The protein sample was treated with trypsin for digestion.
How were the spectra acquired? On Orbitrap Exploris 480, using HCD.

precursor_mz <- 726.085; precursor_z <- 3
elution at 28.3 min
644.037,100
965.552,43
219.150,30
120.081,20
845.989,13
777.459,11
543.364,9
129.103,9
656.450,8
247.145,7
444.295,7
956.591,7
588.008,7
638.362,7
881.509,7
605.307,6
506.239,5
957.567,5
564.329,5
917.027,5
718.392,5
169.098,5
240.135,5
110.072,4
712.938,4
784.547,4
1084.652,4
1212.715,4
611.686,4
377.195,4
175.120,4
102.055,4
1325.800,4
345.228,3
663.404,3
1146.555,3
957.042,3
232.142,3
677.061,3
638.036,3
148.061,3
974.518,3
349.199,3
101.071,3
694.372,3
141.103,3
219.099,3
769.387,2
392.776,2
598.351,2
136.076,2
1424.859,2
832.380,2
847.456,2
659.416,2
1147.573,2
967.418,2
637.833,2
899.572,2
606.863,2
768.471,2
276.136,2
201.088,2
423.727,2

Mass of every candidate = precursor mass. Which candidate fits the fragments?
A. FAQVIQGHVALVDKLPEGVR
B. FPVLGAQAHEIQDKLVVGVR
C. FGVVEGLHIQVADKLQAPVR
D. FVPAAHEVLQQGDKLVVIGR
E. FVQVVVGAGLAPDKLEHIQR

D, which is FVPAAHEVLQQGDKLVVIGR.

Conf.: high
What each peak is: 175.120 y1, 232.142 y2, 345.228 y3, 444.295 y4, 543.364 y5, 656.450 y6, 784.547 y7, 392.776 y7++, 899.572 y8, 956.591 y9, 1084.652 y10, 1212.715 y11, 606.863 y11++, 1325.800 y12, 663.404 y12++, 1424.859 y13, 712.938 y13++, 777.459 y14++, 845.989 y15++, 881.509 y16++, 917.027 y17++, 611.686 y17+++, 965.552 y18++, 644.037 y18+++, 677.061 y19+++, 247.145 b2, 598.351 y11-NH3++, 957.042 y18-NH3++, 219.150 a2, 141.103 int. PA-CO, 169.098 int. PA, 240.135 int. PAA, 377.195 int. PAAH, 506.239 int. PAAHE, 605.307 int. PAAHEV, 101.071 immonium Q, 102.055 immonium E, 110.072 immonium H, 120.081 immonium F